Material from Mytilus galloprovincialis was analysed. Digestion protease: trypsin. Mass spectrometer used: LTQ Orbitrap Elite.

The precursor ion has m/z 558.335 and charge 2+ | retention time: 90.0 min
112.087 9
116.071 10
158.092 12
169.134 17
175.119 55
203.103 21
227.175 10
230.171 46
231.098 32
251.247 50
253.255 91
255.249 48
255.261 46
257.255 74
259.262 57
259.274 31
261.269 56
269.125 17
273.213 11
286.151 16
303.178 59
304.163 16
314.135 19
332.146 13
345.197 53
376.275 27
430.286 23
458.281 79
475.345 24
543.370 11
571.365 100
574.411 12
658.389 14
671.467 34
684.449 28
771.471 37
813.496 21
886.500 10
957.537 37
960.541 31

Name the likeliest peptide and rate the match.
{"(+229.16)-DIIIEQR": 0.98}

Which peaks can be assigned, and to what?
b3: 571.365
b2: 458.281
y2: 303.178
y1: 175.119
b1: 345.197
cleaved tag: 230.171
y6: 771.471
b4: 684.449
a2: 430.286
b5: 813.496
y2-NH3: 286.151
y5: 658.389
y1-NH3: 158.092
a3: 543.370
Imm-R-NH3: 112.087

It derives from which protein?
K Homology domain-containing protein (MGAL_10B007732, A0A8B6CAW3), residues 501 to 507 (shared; other genes: 2).